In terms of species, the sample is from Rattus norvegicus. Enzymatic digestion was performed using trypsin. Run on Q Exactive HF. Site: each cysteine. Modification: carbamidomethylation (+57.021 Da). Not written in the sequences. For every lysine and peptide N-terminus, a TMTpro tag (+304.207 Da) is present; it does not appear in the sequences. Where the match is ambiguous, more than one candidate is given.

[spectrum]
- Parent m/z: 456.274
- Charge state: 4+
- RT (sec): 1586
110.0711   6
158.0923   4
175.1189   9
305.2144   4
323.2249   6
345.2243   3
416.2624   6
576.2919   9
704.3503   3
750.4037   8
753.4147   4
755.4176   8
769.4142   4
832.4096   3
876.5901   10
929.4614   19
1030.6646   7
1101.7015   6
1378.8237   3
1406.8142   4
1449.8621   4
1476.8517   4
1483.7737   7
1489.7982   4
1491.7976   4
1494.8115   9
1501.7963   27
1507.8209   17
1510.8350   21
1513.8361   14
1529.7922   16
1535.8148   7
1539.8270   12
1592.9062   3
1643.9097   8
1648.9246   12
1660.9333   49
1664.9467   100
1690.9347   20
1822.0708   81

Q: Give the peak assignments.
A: 175.1189 y1, 345.2243 y3, 416.2624 y4, 576.2919 y5, 704.3503 y6, 832.4096 y8, 929.4614 y9, 1406.8142 b7, 158.0923 y1-17, 876.5901 b2-17, 1030.6646 b4-17, 1101.7015 b5-17, 1378.8237 a7, 1822.0708 prec, 305.2144 whole tag

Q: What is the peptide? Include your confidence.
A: RKPGAQCALGR [firm]